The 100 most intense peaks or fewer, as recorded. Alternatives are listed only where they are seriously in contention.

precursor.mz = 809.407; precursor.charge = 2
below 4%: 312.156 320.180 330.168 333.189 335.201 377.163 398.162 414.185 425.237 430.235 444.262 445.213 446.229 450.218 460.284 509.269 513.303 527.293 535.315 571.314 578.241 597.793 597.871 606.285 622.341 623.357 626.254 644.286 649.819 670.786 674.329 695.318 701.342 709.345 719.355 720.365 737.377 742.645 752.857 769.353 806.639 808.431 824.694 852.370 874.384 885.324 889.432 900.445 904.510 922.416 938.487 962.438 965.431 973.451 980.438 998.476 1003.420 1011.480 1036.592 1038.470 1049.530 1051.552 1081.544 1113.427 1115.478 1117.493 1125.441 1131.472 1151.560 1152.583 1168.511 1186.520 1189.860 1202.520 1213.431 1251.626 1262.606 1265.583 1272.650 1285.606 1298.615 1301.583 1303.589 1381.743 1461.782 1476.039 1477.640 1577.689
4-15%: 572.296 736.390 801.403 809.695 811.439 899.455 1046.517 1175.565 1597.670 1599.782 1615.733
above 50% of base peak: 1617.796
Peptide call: LSELEFYNSK(hib)SSK [likely] or LSELEFYNSKSSK(hib) [long shot]
The peaks do not settle the modification site.
Source protein: Periplakin (Ppl, Q9R269)
Species: Mus musculus
Interpreted peaks for the first candidate:
| m/z | ion |
|---|---|
| 535.32 | y4 |
| 622.34 | y5 |
| 736.39 | y6 |
| 899.46 | y7 |
| 1046.52 | y8 |
| 1175.57 | y9 |
| 709.35 | y11^2 |
| 752.86 | y12^2 |
| 330.17 | b3 |
| 572.30 | b5 |
| 719.36 | b6 |
| 312.16 | b3-H2O |
| 425.24 | b4-H2O |
| 701.34 | b6-H2O |
| 1617.80 | prec |

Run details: In terms of species, the sample is from Mus musculus. Conditions of this sample: material: kidney. Protease used: trypsin. The spectra were recorded on timsTOF Pro. Note that fragments of known charge are reported as if singly charged.